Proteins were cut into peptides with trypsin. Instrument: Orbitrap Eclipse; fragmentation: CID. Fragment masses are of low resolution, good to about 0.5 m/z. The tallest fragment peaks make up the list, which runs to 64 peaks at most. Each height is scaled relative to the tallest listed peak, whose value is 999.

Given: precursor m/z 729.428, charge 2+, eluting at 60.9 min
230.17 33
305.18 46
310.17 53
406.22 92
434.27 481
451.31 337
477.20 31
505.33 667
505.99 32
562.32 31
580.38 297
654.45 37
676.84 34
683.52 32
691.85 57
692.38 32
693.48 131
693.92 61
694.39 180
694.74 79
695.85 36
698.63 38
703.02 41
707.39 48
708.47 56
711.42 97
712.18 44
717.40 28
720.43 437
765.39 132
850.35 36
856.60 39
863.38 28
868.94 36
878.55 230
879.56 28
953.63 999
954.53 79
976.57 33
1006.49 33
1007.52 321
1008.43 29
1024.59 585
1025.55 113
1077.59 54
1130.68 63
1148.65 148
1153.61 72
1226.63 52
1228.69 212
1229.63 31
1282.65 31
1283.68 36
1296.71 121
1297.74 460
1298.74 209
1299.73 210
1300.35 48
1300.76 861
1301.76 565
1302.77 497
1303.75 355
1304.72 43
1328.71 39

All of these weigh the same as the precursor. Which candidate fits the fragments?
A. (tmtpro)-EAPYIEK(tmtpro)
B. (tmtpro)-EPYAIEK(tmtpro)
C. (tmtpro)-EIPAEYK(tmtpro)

Choice A, (tmtpro)-EAPYIEK(tmtpro). The number of matched b and y ions is 12 for A, 9 for B and 4 for C.

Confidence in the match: 99%
Explained peaks: a1 406.22; b1 434.27; y1 451.31; b2 505.33; y2-H2O 562.32; y2 580.38; y3 693.48; parent-H2O++ 720.43; b4 765.39; y4 856.60; b5 878.55; b5 isotope 879.56; y5 953.63; y5 isotope 954.53; b6 1007.52; b6 isotope 1008.43; y6 1024.59; y6 isotope 1025.55